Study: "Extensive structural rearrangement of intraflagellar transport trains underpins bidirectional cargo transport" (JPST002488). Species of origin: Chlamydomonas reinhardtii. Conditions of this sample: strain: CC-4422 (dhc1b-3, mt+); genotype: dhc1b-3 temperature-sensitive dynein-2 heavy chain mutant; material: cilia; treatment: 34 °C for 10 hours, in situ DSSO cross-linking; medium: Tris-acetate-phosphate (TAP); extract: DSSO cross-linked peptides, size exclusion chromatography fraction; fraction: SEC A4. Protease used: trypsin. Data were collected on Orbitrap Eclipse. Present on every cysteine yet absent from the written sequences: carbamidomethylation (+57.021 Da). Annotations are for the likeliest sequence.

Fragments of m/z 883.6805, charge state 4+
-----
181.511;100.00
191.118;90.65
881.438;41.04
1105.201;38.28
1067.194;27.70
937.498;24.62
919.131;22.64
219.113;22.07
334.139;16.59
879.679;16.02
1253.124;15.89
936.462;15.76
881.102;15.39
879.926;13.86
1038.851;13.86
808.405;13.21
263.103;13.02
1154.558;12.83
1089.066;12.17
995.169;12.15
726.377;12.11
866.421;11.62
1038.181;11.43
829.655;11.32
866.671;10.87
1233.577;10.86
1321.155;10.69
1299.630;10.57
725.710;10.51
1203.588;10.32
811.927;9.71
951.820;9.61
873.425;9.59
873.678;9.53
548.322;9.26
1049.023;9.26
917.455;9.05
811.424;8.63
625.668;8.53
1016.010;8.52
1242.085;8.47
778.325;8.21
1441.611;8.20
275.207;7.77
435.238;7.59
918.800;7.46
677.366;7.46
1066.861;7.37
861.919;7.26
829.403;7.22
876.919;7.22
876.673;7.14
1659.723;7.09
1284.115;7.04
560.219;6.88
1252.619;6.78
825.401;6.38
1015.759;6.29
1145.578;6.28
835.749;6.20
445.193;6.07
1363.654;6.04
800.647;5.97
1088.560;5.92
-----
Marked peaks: 191.118 [a2], 219.113 [b2], 275.207 [y2], 334.139 [b3], 435.238 [y3], 445.193 [int SEEV], 548.322 [y4], 677.366 [y5], 725.710 [y18 3+], 778.325 [b7], 808.405 [y6], 881.102 [y22 3+], 881.438 [y22 3+ isotope], 918.800 [y23 3+], 919.131 [y23 3+ isotope], 936.462 [y7], 937.498 [y15 2+], 951.820 [y24 3+], 1066.861 [y27 3+], 1105.201 [y28 3+], 1145.578 [y19 2+], 1233.577 [b22-NH3 2+], 1242.085 [b22 2+], 1252.619 [y21 2+], 1253.124 [y21 2+ isotope], 1321.155 [y22 2+]
Best candidate: AFDSEEVIHVDDSVDPIRDLETIQMELCKK, 99%
Mods: only the fixed ones
Chemical formula: C151H243N39O54S2
Precursor error: +0.6 ppm
Share of listed intensity explained: 49%
Bond coverage: 16 of 29
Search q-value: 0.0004
Protein match: Obg-like ATPase 1 (CHLRE_02g083600v5, A8I882)
Order taken from the database: A1-F2, S4-E6, V10-D11, S13-D15, P16-T22